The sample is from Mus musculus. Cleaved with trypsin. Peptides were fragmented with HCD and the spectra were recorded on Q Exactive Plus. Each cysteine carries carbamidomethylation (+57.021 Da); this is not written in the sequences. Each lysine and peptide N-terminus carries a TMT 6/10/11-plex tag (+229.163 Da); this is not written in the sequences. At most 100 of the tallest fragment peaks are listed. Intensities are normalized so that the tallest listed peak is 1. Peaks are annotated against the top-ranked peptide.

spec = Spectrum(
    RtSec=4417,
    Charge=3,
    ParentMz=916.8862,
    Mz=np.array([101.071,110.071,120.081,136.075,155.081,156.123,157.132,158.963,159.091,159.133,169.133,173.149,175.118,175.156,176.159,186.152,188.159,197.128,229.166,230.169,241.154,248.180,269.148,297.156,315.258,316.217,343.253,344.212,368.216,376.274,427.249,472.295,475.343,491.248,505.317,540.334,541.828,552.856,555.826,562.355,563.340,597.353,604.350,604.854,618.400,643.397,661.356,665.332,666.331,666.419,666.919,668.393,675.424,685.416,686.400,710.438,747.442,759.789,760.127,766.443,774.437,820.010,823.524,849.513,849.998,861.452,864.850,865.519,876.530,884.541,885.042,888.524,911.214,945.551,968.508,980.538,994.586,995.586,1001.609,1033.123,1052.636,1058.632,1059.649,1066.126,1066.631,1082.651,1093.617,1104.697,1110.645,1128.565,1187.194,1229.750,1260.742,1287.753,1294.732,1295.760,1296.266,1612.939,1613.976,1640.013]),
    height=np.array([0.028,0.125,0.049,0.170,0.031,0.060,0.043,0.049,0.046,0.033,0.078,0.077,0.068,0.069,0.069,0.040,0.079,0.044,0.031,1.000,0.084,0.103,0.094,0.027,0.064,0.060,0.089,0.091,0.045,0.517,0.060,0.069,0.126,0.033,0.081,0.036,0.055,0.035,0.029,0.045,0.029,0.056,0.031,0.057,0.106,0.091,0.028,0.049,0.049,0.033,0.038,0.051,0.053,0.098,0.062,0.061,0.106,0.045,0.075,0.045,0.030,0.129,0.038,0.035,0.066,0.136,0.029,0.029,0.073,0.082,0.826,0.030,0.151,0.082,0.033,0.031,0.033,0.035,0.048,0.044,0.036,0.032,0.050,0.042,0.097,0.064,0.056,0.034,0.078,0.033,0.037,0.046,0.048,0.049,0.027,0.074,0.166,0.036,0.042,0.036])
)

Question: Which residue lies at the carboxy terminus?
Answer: Lysine, symbol K.

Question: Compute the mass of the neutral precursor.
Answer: Neutral mass = 3 × (m/z − 1.00728) = 2747.637 Da.

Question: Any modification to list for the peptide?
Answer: No.

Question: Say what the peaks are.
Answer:
mz,ion
376.274,y(1)
505.317,y(2)
618.400,y(3)
747.442,y(4)
1104.697,y(5)
552.856,y(5)(2+)
666.419,y(7)(2+)
820.010,y(10)(2+)
759.789,y(17)(3+)
343.253,b(1)
472.295,b(2)
685.416,b(4)
1110.645,b(9)
555.826,b(9)(2+)
604.350,b(10)(2+)
766.443,b(13)(2+)
1001.609,b(15)(2+)
1066.126,b(16)(2+)
1187.194,b(18)(2+)
668.393,b(4)-NH3
980.538,b(8)-NH3
1093.617,b(9)-NH3
315.258,a(1)
1082.651,a(9)
911.214,precursor-NH3(3+)
230.169,whole tag
666.919,y(7)(2+)+i
760.127,y(17)(3+)+i
1066.631,b(16)(2+)+i

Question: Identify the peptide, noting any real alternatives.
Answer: IEGRPGASLPPLNLKELEK [almost certain, 99%]